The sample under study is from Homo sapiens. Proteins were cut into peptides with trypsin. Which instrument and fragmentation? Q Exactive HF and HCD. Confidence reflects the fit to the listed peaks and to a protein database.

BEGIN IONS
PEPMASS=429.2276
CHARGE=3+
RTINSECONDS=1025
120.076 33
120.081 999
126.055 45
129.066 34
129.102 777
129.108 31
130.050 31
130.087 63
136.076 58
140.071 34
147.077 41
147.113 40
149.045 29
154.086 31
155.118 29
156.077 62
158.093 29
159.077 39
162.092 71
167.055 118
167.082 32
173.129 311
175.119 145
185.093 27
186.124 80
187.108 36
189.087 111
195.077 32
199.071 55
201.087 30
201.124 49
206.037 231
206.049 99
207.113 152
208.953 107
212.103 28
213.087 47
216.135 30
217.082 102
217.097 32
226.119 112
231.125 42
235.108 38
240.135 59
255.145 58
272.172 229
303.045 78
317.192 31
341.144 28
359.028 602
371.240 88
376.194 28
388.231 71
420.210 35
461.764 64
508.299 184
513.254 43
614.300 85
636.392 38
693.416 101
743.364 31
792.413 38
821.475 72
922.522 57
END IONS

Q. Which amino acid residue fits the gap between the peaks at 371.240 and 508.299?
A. The gap equals 137.059 and corresponds to histidine (H), which has a residue mass of 137.059.

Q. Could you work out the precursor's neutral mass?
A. 1284.661 Da, from (m/z − 1.00728) × 3.

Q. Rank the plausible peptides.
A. FSETGAGKHVPR 0.99

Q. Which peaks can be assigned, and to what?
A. 120.081 -> Imm-F; 158.093 -> y1-NH3; 175.119 -> y1; 186.124 -> y3++; 207.113 -> a2; 217.097 -> b2-H2O; 235.108 -> b2; 255.145 -> y2-NH3; 272.172 -> y2; 371.240 -> y3; 461.764 -> y9++; 508.299 -> y4; 636.392 -> y5; 693.416 -> y6; 821.475 -> y8; 922.522 -> y9

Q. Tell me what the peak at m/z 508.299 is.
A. For m/z 508.299, the assignment is y4: the last 4 residues (HVPR), charge 1+.